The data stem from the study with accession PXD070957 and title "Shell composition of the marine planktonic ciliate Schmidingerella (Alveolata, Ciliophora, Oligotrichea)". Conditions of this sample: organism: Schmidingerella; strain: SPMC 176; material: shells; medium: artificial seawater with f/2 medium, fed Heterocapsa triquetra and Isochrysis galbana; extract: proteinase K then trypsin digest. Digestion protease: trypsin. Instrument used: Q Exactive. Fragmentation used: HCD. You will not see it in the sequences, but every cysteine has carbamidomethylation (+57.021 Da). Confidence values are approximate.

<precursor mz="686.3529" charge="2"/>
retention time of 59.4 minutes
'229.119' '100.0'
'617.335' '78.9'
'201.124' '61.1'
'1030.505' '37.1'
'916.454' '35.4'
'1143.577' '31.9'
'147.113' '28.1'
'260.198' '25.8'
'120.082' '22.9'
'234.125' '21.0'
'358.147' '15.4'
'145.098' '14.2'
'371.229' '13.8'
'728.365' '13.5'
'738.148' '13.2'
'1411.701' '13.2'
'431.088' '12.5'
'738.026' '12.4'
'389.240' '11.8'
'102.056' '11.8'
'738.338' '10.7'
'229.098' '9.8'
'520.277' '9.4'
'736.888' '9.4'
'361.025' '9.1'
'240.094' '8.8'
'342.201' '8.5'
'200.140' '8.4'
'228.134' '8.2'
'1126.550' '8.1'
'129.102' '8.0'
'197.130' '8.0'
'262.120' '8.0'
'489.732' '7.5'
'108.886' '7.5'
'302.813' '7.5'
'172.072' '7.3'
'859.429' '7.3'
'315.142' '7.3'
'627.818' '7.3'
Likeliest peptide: VELNGNQPMEIK (near certain)
Mods: none
Calculated mass: 1370.6864 Da
Precursor mass error: +3.5 ppm
Intensity explained: 72%
Precursor neutral mass: 1370.691 Da
Cleavage: one end was not made by the enzyme
Ions assigned: imm E = 102.056 | y1-H2O+ = 129.102 | y1+ = 147.113 | int NG = 172.072 | int LN-CO = 200.140 | a2+ = 201.124 | int LN = 228.134 | b2+ = 229.119 | y2+ = 260.198 | b3+ = 342.201 | y3-H2O+ = 371.229 | y3+ = 389.240 | y4+ = 520.277 | y5+ = 617.335 | y11-H2O++ = 627.818 | y6-NH3+ = 728.365 | b7-NH3+ = 738.338 | y7+ = 859.429 | y8+ = 916.454 | y9+ = 1030.505 | y10-NH3+ = 1126.550 | y10+ = 1143.577